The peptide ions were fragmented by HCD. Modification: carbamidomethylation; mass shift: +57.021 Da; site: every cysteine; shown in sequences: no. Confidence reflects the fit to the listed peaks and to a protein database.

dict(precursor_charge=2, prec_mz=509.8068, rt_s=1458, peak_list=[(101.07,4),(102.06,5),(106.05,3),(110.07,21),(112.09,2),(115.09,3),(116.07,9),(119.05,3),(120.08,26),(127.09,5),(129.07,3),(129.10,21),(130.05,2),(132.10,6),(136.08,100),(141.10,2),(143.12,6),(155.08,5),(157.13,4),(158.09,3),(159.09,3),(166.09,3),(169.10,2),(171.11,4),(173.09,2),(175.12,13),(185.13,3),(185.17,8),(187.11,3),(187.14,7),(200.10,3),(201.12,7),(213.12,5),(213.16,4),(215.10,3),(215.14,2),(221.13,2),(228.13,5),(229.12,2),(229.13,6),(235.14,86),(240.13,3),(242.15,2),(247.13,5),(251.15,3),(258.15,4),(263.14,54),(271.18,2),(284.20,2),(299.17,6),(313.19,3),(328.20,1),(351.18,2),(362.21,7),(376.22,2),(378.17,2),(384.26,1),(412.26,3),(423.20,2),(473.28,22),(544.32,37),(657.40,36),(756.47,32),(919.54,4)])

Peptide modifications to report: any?
None.

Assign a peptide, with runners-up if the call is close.
VYVLAGAVAR
Probability: 0.99

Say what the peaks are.
ion	m/z
y1	175.12
y5	473.28
y6	544.32
y7	657.40
y8	756.47
y9	919.54
b2	263.14
b3	362.21
y1-NH3	158.09
y2-NH3	229.13
y3-NH3	328.20
a2	235.14
int. AG-CO	101.07
int. AG	129.07
int. AV-CO	143.12
int. LA-CO	157.13
int. AV	171.11
int. LA	185.13
int. VL-CO	185.17
int. AGA	200.10
int. VL	213.16
int. GAV	228.13
int. LAG	242.15
int. VLA	284.20
int. AGAV	299.17
int. LAGA	313.19
int. YVL	376.22
Imm-R-NH3	112.09
Imm-Y	136.08